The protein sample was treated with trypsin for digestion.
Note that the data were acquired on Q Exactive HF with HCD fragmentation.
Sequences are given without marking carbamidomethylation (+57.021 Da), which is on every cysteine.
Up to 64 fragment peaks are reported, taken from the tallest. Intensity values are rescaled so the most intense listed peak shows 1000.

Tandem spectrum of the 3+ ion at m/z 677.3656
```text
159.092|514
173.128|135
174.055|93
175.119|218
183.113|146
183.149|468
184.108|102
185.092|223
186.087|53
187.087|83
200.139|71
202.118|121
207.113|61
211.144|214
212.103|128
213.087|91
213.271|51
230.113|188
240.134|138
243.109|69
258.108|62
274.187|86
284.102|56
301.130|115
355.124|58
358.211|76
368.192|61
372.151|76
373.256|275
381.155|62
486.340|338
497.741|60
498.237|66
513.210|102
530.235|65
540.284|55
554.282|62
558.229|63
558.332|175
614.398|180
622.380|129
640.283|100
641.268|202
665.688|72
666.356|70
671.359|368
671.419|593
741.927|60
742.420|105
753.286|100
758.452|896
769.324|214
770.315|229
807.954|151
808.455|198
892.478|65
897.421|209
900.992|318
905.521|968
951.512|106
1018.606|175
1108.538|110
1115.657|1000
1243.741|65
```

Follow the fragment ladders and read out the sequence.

Precursor (3+) at m/z 677.3656: neutral mass 2029.075 Da.

y ions: C-terminus first, starting mass water plus a proton (19.018):
y1 175.119: +156.101 = R
y2 274.187: +99.068 = V
y3 373.256: +99.069 = V
y4 486.340: +113.084 = L/I
y5 614.398: +128.058 = Q
y6 671.419: +57.021 = G
y7 758.452: +87.033 = S
y8 905.521: +147.069 = F
y9 1018.606: +113.085 = L/I
y10 1115.657: +97.051 = P
y11 1243.741: +128.084 = K
The gap from the last y ion to the whole peptide (MH+) is 786.34, which corresponds to residues not identified by this step

Starting from a proton (1.007), the b series reads from the N-terminus:
b2 230.113: +229.106 = possibly Q + T (order not shown)
b4 530.235: +300.122 = possibly H + Y, or N + W (order not shown)

From b 530.235, y 1243.741 and the neutral mass: 257.11 = possibly A + W, or E + Q (order not shown)

The steps fix [gap 229.106][gap 300.122][gap 257.11]KPLFSGQLVVR, where a mass stands for residues that they leave open. Leu and Ile weigh the same, so both are written L.

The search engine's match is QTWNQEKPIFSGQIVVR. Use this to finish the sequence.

229.106: QT, 229.106 by calculation
300.122: WN, 300.122 by calculation
257.11: QE, 257.101 by calculation
The whole peptide comes to 2029.075 Da, against 2029.075 measured.

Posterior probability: 0.99
Assignments:
175.12: y1
274.19: y2
373.26: y3
486.34: y4
614.40: y5
671.42: y6
758.45: y7
905.52: y8
1018.61: y9
1115.66: y10
558.33: y10++
1243.74: y11
622.38: y11++
807.95: y14++
900.99: y15++
951.51: y16++
230.11: b2
530.24: b4
741.93: y13-H2O++
742.42: y13-NH3++
892.48: y15-NH3++
212.10: b2-H2O
213.09: b2-NH3
513.21: b4-NH3
640.28: b5-H2O
641.27: b5-NH3
769.32: b6-H2O
770.32: b6-NH3
897.42: b7-H2O
497.74: b8-H2O++
498.24: b8-NH3++
1108.54: b9-NH3
554.28: b9-H2O++
202.12: a2
671.36: precursor-H2O+++
183.15: internal PI-CO
186.09: internal GQ
211.14: internal PI
243.11: internal NQ
258.11: internal QE
301.13: internal WN
358.21: internal PIF
372.15: internal NQE
558.23: internal WNQE
159.09: imm(W)
808.46: y14++ iso1